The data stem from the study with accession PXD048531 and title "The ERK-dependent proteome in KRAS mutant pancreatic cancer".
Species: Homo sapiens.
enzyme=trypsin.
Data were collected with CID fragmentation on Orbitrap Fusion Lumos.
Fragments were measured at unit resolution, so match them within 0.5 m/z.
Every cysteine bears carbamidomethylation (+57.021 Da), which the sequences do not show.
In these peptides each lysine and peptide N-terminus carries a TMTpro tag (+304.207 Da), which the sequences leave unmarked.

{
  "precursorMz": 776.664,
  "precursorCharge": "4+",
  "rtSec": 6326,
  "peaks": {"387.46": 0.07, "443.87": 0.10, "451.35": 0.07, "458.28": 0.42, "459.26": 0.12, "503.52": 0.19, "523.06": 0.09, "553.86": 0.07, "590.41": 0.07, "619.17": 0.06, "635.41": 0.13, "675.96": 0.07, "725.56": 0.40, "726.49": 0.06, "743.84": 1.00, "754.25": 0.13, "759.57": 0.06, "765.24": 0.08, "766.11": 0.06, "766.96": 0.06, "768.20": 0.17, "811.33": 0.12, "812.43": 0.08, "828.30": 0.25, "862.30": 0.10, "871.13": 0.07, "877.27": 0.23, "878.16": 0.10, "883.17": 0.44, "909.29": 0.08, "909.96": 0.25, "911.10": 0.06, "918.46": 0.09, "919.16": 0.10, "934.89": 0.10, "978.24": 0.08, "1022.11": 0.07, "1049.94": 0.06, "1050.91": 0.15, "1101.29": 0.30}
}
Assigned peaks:
458.28,y(3) +PWR
828.30,y(15)^2
877.27,y(16)^2 +V
934.89,y(17)^2 +N
978.24,y(18)^2 +S
1049.94,y(20)^2 +GS
590.41,b(3) +SVV
503.52,b(7)^2
725.56,b(12)^2
754.25,b(13)^2 +G
811.33,b(14)^2 +D
862.30,b(15)^2 +T
918.46,b(16)^2 +L
459.26,y(3) M+1
Candidate: SVVNSITGSSNVGDTLPTGQLSNIPWR (confidence 90%)
Molecular formula: C128[13C]7H220N36[15N]2O45 | Monoisotopic mass: 3102.6270 Da | Bond coverage: 11 of 26 | From protein: AP-3 complex subunit mu-1 (AP3M1, Q9Y2T2) | Taxon: Homo sapiens